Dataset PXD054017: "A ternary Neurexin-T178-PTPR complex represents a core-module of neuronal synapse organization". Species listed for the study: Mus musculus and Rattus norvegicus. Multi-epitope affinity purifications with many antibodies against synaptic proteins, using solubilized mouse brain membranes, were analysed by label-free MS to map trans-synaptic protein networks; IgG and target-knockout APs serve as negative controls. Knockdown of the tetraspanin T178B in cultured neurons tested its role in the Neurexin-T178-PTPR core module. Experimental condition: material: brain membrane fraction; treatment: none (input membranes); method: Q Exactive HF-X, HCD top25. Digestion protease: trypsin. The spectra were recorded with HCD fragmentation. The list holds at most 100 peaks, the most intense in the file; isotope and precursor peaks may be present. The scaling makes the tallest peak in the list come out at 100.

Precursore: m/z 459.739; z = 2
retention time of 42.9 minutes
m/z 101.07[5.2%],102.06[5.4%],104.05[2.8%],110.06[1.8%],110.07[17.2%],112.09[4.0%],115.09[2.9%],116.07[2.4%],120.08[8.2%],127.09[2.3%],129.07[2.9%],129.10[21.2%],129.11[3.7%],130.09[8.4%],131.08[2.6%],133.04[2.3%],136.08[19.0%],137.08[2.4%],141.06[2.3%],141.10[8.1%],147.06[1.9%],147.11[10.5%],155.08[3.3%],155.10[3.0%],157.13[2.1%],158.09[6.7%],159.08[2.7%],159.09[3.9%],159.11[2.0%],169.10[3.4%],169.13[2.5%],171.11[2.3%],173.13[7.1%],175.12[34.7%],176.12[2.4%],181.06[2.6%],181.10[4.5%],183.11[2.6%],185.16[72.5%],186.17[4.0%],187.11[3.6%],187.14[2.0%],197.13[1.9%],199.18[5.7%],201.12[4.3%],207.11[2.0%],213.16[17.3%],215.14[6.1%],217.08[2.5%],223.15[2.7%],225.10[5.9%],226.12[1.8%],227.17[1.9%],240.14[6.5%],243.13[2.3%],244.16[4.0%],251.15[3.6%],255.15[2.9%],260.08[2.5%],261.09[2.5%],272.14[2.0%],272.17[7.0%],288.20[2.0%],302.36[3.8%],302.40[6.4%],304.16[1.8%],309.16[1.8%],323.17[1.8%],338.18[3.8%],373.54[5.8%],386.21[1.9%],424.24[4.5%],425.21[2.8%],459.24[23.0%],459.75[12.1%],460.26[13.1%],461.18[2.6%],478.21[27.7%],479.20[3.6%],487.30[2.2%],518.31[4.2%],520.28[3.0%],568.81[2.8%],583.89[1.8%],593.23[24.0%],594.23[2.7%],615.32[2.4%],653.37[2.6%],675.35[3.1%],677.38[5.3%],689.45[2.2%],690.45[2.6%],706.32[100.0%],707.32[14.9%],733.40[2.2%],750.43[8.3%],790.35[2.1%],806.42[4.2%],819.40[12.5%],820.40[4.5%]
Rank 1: VILDC[Propionamide]ER
Conf.: fairly confident
Formula: C38H67N11O13S
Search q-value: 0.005
Precursor neutral mass: 917.463 Da
Explained peaks: y1 175.12, y2 304.16, y3 478.21, y4 593.23, y5 706.32, y6 819.40, b2 213.16, b5 615.32, y1-NH3 158.09, a2 185.16, int IL-CO 199.18, int IL 227.17, Imm-E 102.06, Imm-R-NH3 112.09, Imm-R 129.11, y1 isotope 176.12, a2 isotope 186.17, y4 isotope 594.23, y5 isotope 707.32, y6 isotope 820.40